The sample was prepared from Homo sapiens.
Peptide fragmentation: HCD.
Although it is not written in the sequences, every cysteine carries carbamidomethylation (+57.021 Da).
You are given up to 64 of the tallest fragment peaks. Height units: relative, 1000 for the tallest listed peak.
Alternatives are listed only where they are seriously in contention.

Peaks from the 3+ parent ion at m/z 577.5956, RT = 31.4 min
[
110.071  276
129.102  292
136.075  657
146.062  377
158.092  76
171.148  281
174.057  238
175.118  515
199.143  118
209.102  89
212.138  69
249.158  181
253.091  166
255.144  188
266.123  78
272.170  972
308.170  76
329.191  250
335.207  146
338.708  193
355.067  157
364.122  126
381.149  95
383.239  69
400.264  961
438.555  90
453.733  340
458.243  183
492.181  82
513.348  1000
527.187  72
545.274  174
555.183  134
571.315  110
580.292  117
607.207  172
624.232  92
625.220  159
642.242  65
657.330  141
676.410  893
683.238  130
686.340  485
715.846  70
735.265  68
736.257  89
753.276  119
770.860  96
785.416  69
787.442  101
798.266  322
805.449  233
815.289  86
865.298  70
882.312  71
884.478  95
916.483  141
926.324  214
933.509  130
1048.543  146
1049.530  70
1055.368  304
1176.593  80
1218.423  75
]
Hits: {"(ac)-MEDHQDQEYIKPR": "99%"}
Formula: C73H111N21O26S | Monoisotopic mass: 1729.7730 Da | Precursor mass error: -4.6 ppm | Backbone bonds with an ion: 11 of 12
Peaks accounted for:
| m/z | ion |
|---|---|
| 110.07 | Imm-H |
| 136.08 | Imm-Y |
| 146.06 | a1+ |
| 158.09 | y1-NH3+ |
| 174.06 | b1+ |
| 175.12 | y1+ |
| 253.09 | DH internal |
| 255.14 | y2-NH3+ |
| 266.12 | HQ internal |
| 272.17 | y2+ |
| 338.71 | y5++ |
| 381.15 | DHQ internal |
| 383.24 | y3-NH3+ |
| 400.26 | y3+ |
| 438.56 | y10+++ |
| 513.35 | y4+ |
| 527.19 | a4+ |
| 555.18 | b4+ |
| 580.29 | y9-NH3++ |
| 657.33 | y10++ |
| 676.41 | y5+ |
| 683.24 | b5+ |
| 787.44 | y6-H2O+ |
| 798.27 | b6+ |
| 805.45 | y6+ |
| 916.48 | y7-NH3+ |
| 926.32 | b7+ |
| 933.51 | y7+ |
| 1048.54 | y8+ |
| 1055.37 | b8+ |
| 1176.59 | y9+ |
| 1218.42 | b9+ |